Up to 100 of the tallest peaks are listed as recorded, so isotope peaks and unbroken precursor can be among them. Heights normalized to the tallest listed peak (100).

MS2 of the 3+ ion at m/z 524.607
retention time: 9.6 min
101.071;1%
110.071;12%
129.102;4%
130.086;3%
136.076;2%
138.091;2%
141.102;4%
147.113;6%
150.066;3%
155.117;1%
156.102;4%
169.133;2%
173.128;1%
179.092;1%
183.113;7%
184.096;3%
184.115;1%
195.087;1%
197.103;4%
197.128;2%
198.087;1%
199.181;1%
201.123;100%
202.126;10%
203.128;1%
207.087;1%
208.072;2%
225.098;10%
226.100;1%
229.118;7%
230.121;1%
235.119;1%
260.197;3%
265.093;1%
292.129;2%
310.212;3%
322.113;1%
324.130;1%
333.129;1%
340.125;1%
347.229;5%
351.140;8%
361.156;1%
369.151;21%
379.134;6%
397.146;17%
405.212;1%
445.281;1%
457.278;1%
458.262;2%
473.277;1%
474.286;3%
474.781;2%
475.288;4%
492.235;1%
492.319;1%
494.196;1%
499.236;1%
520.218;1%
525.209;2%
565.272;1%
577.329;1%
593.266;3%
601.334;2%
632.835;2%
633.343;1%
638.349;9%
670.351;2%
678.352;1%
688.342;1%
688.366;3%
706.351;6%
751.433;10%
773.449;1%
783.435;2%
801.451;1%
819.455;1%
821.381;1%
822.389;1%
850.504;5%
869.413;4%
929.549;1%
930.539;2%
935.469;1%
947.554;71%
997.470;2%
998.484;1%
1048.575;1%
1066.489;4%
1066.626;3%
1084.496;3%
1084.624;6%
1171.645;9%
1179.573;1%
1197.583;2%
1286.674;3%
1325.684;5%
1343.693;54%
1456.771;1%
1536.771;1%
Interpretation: DLGDSHPVLYQSLK
Probability correct: 0.99
PTMs: none | Formula: C70H110N18O23 | Matched intensity: 76% | Cleavages seen: 13 of 13 | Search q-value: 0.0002 | Measured neutral mass: 1570.799 Da
Peak identities:
  101.071 immonium Q
  110.071 immonium H
  129.102 y1-H2O
  130.086 y1-NH3
  136.076 immonium Y
  147.113 y1
  169.133 int(PV-CO)
  197.103 int(SH-CO)
  197.128 int(PV)
  201.123 a2
  202.126 a2 isotope
  203.128 a2 2nd isotope
  207.087 int(SH-H2O)
  225.098 int(SH)
  226.100 int(SH) isotope
  229.118 b2
  230.121 b2 isotope
  235.119 int(HP)
  260.197 y2
  292.129 int(YQ)
  310.212 int(PVL)
  322.113 int(DSH-H2O)
  340.125 int(DSH)
  347.229 y3
  397.146 int(GDSH)
  405.212 int(LYQ)
  457.278 y4-H2O
  458.262 y4-NH3
  473.277 int(PVLY)
  474.286 y8^2+
  475.288 y4
  601.334 int(PVLYQ)
  638.349 y5
  688.366 int(PVLYQS)
  751.433 y6
  821.381 b8
  850.504 y7
  929.549 y8-H2O
  947.554 y8
  1084.624 y9
  1171.645 y10
  1286.674 y11
  1325.684 y12-H2O
  1343.693 y12
  1456.771 y13

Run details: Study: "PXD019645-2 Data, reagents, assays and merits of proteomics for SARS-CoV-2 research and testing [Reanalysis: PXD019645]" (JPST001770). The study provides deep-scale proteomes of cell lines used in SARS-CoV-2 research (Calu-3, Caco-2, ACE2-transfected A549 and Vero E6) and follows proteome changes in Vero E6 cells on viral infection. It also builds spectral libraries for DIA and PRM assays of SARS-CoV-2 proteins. Proteins were cut into peptides with trypsin. Acquired on Orbitrap Fusion Lumos.